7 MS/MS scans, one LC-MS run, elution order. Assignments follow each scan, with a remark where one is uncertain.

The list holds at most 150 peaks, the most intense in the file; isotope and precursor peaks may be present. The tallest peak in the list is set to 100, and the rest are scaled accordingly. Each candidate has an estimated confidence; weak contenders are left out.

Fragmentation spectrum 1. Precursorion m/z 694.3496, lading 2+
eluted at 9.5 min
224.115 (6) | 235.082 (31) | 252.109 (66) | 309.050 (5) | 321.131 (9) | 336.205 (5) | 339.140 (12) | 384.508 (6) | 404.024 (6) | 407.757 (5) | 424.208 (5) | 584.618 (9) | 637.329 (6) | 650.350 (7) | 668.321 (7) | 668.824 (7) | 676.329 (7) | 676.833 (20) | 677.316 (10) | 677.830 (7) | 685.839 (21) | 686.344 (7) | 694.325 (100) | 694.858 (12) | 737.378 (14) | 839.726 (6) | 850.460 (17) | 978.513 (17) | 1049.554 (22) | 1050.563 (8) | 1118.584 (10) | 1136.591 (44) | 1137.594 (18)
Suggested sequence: NHSAQLSSK[Lactyl]TSR - medium, 75%
Measured neutral mass: 1386.685 Da
Identified fragments: 224.115 (a2); 235.082 (b2-NH3); 252.109 (b2); 321.131 (b3-H2O); 339.140 (b3); 637.329 (y11++); 650.350 (y5); 685.839 (parent-NH3++); 686.344 (parent-NH3++ 13C); 737.378 (y6); 850.460 (y7); 978.513 (y8); 1049.554 (y9); 1050.563 (y9 13C); 1118.584 (y10-H2O); 1136.591 (y10); 1137.594 (y10 13C)

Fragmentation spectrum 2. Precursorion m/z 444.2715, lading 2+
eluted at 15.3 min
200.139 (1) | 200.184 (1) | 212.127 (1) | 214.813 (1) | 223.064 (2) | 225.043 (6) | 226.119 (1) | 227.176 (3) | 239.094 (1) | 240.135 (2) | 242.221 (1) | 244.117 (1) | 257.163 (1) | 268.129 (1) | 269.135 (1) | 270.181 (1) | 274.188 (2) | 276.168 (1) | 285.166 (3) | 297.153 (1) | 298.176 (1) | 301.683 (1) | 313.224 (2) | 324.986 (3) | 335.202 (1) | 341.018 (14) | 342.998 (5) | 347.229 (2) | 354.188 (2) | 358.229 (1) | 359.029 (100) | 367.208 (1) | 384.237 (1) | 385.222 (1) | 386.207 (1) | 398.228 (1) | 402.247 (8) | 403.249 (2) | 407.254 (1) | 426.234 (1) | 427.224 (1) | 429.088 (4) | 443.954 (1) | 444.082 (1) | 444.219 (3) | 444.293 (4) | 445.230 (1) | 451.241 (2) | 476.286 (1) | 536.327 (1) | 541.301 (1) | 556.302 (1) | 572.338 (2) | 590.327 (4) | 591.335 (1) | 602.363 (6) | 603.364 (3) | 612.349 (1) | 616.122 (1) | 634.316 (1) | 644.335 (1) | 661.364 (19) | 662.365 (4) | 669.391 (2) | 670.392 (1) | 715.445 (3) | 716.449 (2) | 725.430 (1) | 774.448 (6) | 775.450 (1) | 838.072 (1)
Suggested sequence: ILANK[Lactyl]TR - fairly high, 90%
Chemical formula: C38H70N12O12
Error: +5.4 ppm
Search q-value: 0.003
Measured neutral mass: 886.528 Da
Identified fragments: 227.176 (b2); 276.168 (y2); 298.176 (b5-NH3++); 476.286 (y3); 590.327 (y4); 591.335 (y4 13C); 644.335 (y5-NH3); 661.364 (y5); 662.365 (y5 13C); 774.448 (y6); 775.450 (y6 13C)

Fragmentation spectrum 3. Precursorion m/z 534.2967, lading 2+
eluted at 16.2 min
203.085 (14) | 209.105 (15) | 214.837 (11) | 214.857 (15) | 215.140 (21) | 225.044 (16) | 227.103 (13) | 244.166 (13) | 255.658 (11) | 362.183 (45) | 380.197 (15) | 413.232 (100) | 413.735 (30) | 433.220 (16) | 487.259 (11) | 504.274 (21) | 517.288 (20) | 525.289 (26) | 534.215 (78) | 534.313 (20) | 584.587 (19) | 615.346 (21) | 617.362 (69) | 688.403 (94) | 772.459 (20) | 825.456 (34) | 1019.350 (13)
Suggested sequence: ELHAIK[Lactyl]ER - fairly high, 85%
Chemical formula: C46H78N14O15
Error: +1.6 ppm
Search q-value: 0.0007
Measured neutral mass: 1066.579 Da
Identified fragments: 209.105 (int HA); 215.140 (a2); 362.183 (b3-H2O); 380.197 (b3); 413.232 (y6++); 413.735 (y6++ 13C); 433.220 (b4-H2O); 487.259 (y3-NH3); 504.274 (y3); 525.289 (parent-H2O++); 617.362 (y4); 688.403 (y5); 825.456 (y6)

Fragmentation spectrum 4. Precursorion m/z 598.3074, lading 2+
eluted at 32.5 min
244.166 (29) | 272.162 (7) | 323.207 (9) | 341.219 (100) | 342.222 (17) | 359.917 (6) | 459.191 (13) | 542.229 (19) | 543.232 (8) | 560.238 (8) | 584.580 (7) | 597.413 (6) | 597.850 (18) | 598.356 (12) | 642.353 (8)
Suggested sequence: EM[Oxidation]K[Lactyl]TYIPPK via the M+1 peak - very low, 35%
Measured neutral mass: 1194.600 Da (M+1 peak)
Identified fragments: 244.166 (y2); 323.207 (y3-H2O); 341.219 (y3); 342.222 (y3 13C); 459.191 (b3-H2O); 560.238 (b4-H2O)

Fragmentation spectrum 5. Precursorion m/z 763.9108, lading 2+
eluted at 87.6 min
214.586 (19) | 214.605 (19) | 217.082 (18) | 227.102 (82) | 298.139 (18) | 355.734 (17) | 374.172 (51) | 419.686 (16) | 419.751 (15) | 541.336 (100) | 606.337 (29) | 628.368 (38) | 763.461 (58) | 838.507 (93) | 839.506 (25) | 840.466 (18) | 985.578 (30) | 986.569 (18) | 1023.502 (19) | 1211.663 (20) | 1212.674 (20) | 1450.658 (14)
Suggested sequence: ESVPEFPLSPPK[Lactyl]K - medium, 65% / ESVPEFPLSPPKK[Lactyl] - very low, 5%
These differ only in where the modification sits.
Measured neutral mass: 1525.807 Da
Identified fragments, assuming the first: 217.082 (b2); 227.102 (int PE); 298.139 (b3-H2O); 374.172 (int PEF); 419.751 (y7++); 541.336 (y4); 606.337 (y10++); 628.368 (y5); 838.507 (y7); 839.506 (y7 13C); 985.578 (y8); 1211.663 (y10); 1212.674 (y10 13C)

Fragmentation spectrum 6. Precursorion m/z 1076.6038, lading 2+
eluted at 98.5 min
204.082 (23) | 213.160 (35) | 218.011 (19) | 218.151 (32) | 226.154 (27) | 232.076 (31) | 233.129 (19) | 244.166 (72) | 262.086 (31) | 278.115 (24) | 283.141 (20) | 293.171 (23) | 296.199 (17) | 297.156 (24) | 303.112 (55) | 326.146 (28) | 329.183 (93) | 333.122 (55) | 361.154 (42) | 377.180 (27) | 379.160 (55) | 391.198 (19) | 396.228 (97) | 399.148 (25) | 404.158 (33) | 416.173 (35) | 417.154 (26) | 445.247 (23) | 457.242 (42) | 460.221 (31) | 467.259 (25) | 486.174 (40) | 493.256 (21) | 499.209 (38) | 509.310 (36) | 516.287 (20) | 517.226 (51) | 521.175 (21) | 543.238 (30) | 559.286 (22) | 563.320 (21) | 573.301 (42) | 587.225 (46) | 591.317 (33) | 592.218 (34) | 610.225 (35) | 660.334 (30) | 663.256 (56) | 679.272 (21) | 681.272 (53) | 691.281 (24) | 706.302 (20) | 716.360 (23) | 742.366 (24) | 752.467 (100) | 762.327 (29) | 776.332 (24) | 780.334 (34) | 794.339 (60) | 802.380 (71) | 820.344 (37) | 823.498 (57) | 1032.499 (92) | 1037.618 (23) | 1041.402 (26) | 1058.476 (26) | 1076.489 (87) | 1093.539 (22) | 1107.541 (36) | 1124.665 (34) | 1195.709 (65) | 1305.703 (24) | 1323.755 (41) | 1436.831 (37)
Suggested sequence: K[Lactyl]QQSTALQASTLAPANLLPK - fairly high, 90%
Chemical formula: C94H162N26O31
Error: +1.4 ppm
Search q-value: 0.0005
Measured neutral mass: 2151.193 Da
Identified fragments: 226.154 (y2-H2O); 244.166 (y2); 283.141 (int PAN); 329.183 (b2); 396.228 (int PANL); 457.242 (b3); 509.310 (int PANLL); 716.360 (b6); 752.467 (y7); 823.498 (y8); 1037.618 (y10); 1124.665 (y11); 1195.709 (y12); 1323.755 (y13); 1436.831 (y14)

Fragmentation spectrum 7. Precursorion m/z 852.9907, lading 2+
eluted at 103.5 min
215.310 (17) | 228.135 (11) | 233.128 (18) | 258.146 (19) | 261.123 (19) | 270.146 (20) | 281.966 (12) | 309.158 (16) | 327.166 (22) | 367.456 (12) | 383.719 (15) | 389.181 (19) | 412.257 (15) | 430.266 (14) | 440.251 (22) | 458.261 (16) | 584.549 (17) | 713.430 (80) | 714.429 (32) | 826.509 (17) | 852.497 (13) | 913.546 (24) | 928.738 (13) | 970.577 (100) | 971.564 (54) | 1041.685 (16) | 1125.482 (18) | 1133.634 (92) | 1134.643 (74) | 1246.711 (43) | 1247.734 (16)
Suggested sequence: GLSSLLYGSIPK[Lactyl]AAVR via the M+1 peak - low, 40%
Measured neutral mass: 1703.967 Da (M+1 peak)
Identified fragments: 258.146 (b3); 327.166 (b4-H2O); 430.266 (a5); 440.251 (b5-H2O); 458.261 (b5); 713.430 (y6); 714.429 (y6 13C); 826.509 (y7); 913.546 (y8); 970.577 (y9); 1133.634 (y10); 1134.643 (y10 13C); 1246.711 (y11)

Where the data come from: In terms of species, the sample is from Homo sapiens. Recorded for this sample: strain: HepG2; material: cells; health: hepatoblastoma; genotype: SIRT1 knockout; extract: lysine lactylation peptide enrichment (pan anti-Kla). The enzyme used for digestion was trypsin. How were the spectra acquired? On Q Exactive HF, using HCD.